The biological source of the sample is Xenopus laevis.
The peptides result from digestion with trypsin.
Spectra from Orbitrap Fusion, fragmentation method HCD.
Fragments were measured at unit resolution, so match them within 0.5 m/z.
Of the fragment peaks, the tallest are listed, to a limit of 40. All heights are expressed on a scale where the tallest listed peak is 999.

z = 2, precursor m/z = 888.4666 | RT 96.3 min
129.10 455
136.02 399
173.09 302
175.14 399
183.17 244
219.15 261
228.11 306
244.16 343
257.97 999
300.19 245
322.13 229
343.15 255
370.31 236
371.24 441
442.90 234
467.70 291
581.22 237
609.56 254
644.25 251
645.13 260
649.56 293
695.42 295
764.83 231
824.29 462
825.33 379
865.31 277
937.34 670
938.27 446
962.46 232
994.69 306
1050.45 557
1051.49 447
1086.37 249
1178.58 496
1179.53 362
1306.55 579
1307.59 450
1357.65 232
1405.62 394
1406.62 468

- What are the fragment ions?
  175.14 y1; 322.13 y2; 695.42 y6; 824.29 y7; 937.34 y8; 1050.45 y9; 1178.58 y10; 1306.55 y11; 1405.62 y12; 257.97 b3; 371.24 b4; 343.15 a4; 581.22 y5 or b6-NH3; 938.27 y8 isotope; 1051.49 y9 isotope; 1179.53 y10 isotope; 1307.59 y11 isotope

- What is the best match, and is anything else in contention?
  * GEAIVQQLIENSATFR - 99%

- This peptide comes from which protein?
  tRNA (adenine(58)-N(1))-methyltransferase non-catalytic subunit TRM6 (trmt6.L, Q32NK4), residues 112 to 127; it is shared, with other genes numbering 1.

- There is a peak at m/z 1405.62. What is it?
  The ion at m/z 1405.62 is y12, corresponding to the last 12 residues (VQQLIENSATFR), charge 1+.

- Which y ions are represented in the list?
  y1, y2, y6, y7, y8, y9, y10, y11 and y12.